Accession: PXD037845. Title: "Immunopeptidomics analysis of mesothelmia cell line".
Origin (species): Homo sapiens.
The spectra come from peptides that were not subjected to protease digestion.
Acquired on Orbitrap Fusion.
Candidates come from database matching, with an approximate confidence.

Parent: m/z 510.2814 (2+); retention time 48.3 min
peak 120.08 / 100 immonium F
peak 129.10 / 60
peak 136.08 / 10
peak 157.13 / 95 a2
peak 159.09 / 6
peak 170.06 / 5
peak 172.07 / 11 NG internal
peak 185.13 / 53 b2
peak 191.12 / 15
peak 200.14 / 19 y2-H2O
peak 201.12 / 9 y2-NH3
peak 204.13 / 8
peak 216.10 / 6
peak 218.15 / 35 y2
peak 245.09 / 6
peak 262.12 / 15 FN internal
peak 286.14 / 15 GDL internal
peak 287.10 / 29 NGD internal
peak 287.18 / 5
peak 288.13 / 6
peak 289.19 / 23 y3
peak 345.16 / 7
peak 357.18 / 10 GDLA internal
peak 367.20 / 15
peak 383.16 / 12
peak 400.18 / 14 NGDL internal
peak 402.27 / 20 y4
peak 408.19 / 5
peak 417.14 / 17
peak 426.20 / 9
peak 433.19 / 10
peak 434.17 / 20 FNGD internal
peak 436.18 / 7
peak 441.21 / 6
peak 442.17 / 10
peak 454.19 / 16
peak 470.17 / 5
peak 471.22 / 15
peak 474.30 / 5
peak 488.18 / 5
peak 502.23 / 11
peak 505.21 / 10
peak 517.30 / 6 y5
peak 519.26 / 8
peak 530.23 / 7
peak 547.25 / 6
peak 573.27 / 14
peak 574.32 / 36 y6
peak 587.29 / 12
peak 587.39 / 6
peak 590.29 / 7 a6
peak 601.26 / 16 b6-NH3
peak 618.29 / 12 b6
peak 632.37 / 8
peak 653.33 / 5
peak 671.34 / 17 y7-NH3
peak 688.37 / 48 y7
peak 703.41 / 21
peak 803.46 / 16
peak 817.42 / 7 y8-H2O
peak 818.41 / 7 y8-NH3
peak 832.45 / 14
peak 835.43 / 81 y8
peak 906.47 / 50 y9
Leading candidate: LAFNGDLAKA
Est. probability: 0.99
Runners-up: none
Modified residues: none
Formula: C46H74N12O14
Calculated monoisotopic mass: 1018.5447 Da
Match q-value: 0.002
Organism: Homo sapiens
Precursor neutral mass: 1018.548 Da